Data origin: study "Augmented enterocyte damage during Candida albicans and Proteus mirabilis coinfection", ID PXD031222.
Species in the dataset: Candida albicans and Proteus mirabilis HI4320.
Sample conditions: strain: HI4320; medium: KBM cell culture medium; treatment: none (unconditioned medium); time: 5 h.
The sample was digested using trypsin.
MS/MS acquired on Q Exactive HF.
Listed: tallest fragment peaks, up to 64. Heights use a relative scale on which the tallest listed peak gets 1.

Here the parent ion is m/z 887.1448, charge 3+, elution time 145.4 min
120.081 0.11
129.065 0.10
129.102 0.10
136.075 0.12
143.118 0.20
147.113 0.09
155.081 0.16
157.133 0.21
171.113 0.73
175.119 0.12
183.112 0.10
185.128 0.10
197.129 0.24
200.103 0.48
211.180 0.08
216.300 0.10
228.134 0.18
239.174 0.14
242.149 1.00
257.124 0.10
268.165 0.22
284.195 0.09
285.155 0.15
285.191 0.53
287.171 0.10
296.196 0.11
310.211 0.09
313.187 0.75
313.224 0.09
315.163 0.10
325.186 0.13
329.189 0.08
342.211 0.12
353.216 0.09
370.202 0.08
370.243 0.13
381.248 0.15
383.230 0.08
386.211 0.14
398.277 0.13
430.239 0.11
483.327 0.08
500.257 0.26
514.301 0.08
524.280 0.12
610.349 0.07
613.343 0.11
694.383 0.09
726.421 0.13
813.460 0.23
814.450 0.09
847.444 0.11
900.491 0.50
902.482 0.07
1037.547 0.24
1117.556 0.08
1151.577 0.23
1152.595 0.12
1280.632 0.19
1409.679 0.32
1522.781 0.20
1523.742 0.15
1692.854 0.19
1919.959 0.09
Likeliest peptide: IGAAIGSGIGGLGLIEENHSSLINGGPR 99%
Mods: none; Molecular formula: C114H191N35O38; Calculated mass: 2658.4089 Da; Precursor error: +1.4 ppm; Matched intensity: 67%; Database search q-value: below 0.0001; Source protein: 3-oxoacyl-[acyl-carrier-protein] synthase 2 (fabF, B4ETD1); Residues: 102-129; Species: Proteus mirabilis; Neutral mass: 2658.413 Da; Order not shown by the fragments: I1-G2, I5-I9, G10-L12, G13-L14, G26-P27
Peak identities: b3 242.15; b4 313.19; b2 171.11; a4 285.19; y9 900.49; internal GAA 200.10; y13 1409.68; y5 500.26; y10 1037.55; y8 813.46; y11 1151.58; internal AI-28 157.13; a2 143.12; y14 1522.78; y16 1692.85; y12 1280.63; internal IN 228.13; internal GP 155.08; internal ING 285.16; y4 386.21; y7 726.42; y1 175.12; y6 613.34; internal GA 129.07; internal AI 185.13; internal IGSG 315.16; y19 1919.96; internal LGL 284.20; y3 329.19